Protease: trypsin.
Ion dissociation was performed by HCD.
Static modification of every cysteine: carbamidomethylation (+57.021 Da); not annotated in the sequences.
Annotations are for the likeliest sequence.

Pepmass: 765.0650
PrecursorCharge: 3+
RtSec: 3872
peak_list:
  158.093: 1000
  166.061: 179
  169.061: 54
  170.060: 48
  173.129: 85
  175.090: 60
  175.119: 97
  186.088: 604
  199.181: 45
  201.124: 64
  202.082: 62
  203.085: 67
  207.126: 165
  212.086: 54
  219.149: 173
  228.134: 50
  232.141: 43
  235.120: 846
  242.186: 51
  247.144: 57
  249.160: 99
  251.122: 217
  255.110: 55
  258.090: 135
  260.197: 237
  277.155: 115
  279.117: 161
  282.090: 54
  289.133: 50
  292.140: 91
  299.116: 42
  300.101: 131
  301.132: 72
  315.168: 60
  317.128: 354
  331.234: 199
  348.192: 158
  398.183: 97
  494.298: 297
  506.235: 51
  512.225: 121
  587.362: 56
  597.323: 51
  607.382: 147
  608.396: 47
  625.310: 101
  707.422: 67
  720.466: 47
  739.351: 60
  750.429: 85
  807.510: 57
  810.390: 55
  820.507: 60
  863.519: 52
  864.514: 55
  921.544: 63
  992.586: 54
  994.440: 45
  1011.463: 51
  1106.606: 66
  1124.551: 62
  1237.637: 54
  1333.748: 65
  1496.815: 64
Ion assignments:
  158.093 a2
  169.061 b2-NH3
  173.129 int(SI-CO)
  175.090 int(AM-CO)
  186.088 b2
  201.124 int(SI)
  202.082 int(NS)
  203.085 int(AM)
  207.126 int(PH-CO)
  219.149 int(FV-CO)
  228.134 int(NL)
  235.120 int(PH)
  242.186 y2-H2O
  247.144 int(FV)
  249.160 int(IY-CO)
  251.122 int(MF-CO)
  260.197 y2
  277.155 int(IY)
  279.117 int(MF)
  289.133 a3
  299.116 b3-H2O
  300.101 b3-NH3
  301.132 int(HY)
  315.168 int(NSI)
  317.128 b3
  331.234 y3
  348.192 int(IYA)
  398.183 int(PHY)
  494.298 y4
  512.225 int(PHYN)
  607.382 y5
  625.310 int(PHYNL)
  720.466 y6
  739.351 int(PHYNLN)
  921.544 y8
  992.586 y9
  1333.748 y12
  1496.815 y13
Shortlist:
#1 NAMFVPHYNLNANSIIYALK 50%
#2 NAMFVPHYNLNANSILYALK 50%
Measured neutral mass: 2292.173 Da